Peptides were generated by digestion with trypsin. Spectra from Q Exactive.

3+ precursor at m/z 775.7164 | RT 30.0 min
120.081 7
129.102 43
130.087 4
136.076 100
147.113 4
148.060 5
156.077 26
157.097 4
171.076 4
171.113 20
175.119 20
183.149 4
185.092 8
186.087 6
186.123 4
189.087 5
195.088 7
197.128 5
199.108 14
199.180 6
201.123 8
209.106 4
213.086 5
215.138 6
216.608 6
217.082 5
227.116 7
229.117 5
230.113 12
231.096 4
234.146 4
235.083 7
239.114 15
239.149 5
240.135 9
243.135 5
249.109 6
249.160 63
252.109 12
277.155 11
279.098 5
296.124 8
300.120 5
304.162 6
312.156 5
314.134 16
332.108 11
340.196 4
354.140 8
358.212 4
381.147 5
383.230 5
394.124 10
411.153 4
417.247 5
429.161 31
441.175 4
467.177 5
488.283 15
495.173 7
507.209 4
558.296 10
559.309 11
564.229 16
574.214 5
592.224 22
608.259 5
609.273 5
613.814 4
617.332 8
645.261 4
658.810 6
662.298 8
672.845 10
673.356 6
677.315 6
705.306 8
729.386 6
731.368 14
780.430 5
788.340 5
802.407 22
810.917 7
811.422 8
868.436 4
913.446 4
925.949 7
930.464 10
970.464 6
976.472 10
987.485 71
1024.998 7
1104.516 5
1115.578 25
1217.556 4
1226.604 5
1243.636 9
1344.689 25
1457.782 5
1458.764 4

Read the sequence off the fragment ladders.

Precursor neutral mass is 2324.127 Da (m/z 775.7164, charge state 3+).

The y-ion series, read from the C-terminus, with a start of 19.018 (water plus a proton):
y1 175.119: +156.101 = R
y2 304.162: +129.043 = E
y3 417.247: +113.085 = L/I
y4 488.283: +71.036 = A
y5 617.332: +129.049 = E
y6 731.368: +114.036 = N
y7 802.407: +71.039 = A
y8 930.464: +128.057 = Q
y9 987.485: +57.021 = G
y10 1115.578: +128.093 = K
y11 1243.636: +128.058 = Q
y12 1344.689: +101.053 = T
y13 1457.782: +113.093 = L/I
The last y ion falls 867.35 short of MH+, which corresponds to a gap that this step does not resolve

From the N-terminus, the b series, with one proton (1.007) as its origin:
b2 277.155: +276.148 = a gap (could be L/I + Y, in either order)
b(n) 705.306: +428.151 = a gap that this step does not resolve

b 705.306 plus y 1457.782 differs from the neutral mass plus two protons by 163.05 = Y

These steps get as far as <276.148><428.151>YLTQKGQANEALER, leaving the gaps open. L stands for leucine or isoleucine, which have the same mass.

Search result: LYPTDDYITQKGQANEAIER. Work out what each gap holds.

LY accounts for the 276.148 gap (calc. 276.147).
PTDD accounts for the 428.151 gap (calc. 428.154).
Calculated mass 2324.128 Da; observed 2324.127 Da.

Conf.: secure, 99%
Ion assignments: {"175.119": "y1 +R", "304.162": "y2 +E", "417.247": "y3 +I", "488.283": "y4 +A", "617.332": "y5 +E", "731.368": "y6 +N", "802.407": "y7 +A", "930.464": "y8 +Q", "987.485": "y9 +G", "1115.578": "y10 +K", "558.296": "y10²⁺", "1243.636": "y11 +Q", "1344.689": "y12 +T", "672.845": "y12²⁺", "1457.782": "y13 +I", "729.386": "y13²⁺", "810.917": "y14²⁺ +Y", "868.436": "y15²⁺ +D", "925.949": "y16²⁺ +D", "976.472": "y17²⁺ +T", "1024.998": "y18²⁺ +P", "277.155": "b2 +LY", "705.306": "b6", "913.446": "y8-NH3", "970.464": "y9-NH3", "1226.604": "y11-NH3", "613.814": "y11-NH3²⁺", "249.160": "a2", "677.315": "a6", "171.113": "PT-CO internal", "186.087": "GQ internal", "186.123": "KG internal", "189.087": "TD-CO internal", "197.128": "IT-H2O internal", "199.108": "PT internal", "215.138": "IT internal", "217.082": "TD internal", "230.113": "TQ internal", "243.135": "IE internal", "279.098": "DY internal", "296.124": "PTD-H2O internal", "314.134": "PTD internal", "332.108": "TDD internal", "340.196": "TQK-H2O internal", "358.212": "TQK internal", "394.124": "DDY internal", "429.161": "PTDD internal", "495.173": "TDDY internal", "507.209": "DDYI internal", "592.224": "PTDDY internal", "136.076": "imm. Y", "811.422": "y14²⁺ iso1"}